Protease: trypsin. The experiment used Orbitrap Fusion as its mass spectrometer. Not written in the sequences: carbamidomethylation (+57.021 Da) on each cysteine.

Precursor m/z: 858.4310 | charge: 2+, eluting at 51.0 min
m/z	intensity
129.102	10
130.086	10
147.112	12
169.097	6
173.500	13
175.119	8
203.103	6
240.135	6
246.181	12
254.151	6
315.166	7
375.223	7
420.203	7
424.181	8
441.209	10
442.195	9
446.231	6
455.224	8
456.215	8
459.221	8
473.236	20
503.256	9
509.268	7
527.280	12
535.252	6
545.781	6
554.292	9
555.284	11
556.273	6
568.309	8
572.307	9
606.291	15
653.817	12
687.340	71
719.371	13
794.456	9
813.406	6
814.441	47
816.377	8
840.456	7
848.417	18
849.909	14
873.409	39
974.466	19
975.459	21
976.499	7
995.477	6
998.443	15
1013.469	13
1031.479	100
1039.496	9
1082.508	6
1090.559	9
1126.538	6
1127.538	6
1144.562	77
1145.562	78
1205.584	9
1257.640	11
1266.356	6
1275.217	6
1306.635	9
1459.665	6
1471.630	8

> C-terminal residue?
R, arginine.

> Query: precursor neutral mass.
It is 1714.847 Da, since (m/z − 1.00728) × 2 gives that value.

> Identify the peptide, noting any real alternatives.
VSASNILGTGEPSGPSSR - very high, 99%

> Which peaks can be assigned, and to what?
1031.479 (y11), 1145.562 (y12 M+1), 1144.562 (y12), 687.340 (y7), 873.409 (y9), 974.466 (y10), 849.909 (precursor-NH3 2+), 1013.469 (y11-H2O), 1257.640 (y13), 555.284 (b6-NH3), 441.209 (b5-H2O), 554.292 (b6-H2O), 572.307 (b6), 442.195 (b5-NH3), 503.256 (y5), 459.221 (b5), 175.119 (y1), 816.377 (y8), 315.166 (SNI internal), 169.097 (b2-H2O), 240.135 (b3-H2O), 1127.538 (y12-NH3), 446.231 (y4), 1126.538 (y12-H2O)

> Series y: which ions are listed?
y1, y4, y5, y7, y8, y9, y10, y11, y12 and y13.